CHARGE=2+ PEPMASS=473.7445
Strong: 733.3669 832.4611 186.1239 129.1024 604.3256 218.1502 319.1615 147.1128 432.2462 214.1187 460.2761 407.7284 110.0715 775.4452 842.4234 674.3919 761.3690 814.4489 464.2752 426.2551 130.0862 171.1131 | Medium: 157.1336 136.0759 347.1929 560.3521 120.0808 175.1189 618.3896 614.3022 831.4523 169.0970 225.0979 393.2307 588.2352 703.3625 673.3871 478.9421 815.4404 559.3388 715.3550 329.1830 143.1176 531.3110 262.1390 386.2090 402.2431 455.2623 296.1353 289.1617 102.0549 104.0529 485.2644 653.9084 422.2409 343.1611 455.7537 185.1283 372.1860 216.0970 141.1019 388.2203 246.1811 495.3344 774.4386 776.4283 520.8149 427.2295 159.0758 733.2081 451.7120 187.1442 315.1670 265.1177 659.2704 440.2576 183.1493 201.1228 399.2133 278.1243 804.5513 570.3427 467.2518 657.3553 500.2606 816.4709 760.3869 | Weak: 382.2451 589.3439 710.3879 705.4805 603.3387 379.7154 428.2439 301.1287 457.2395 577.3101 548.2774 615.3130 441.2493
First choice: NVEMAINR
Conf.: 0.95
Modified residues: none; Calculated mass: 945.4702 Da; Matched intensity: 22%; Bond coverage: 5 of 7; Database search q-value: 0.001; From protein: Alpha-2-macroglobulin domain protein (Celly_1124, F0RFK4); Location: 1425-1432; Order taken from the database: N1-V2, M4-A5
Interpreted peaks:
ion	m/z
y6	733.3669
a2	186.1239
y5	604.3256
b2	214.1187
y1	175.1189
y6-H2O	715.3550
y3	402.2431
y2	289.1617
E immonium	102.0549
M immonium	104.0529
b3	343.1611
a3	315.1670
Probably mixed in: LGTNVIEAK (2+, m/z 472.77): y1 147.1128, b2 171.1131, y2 218.1502, y3 347.1929, y4 460.2761, y6 673.3871, y7 774.4386, y8 831.4523

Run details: Organisms in this study: Cellulophaga lytica and Pseudosulfitobacter pseudonitzschiae. The sample: material: cells from agar colonies; medium: RMAR agar (1.2% agar). Protease: trypsin. Acquisition details: instrument Orbitrap Exploris 480, fragmentation HCD.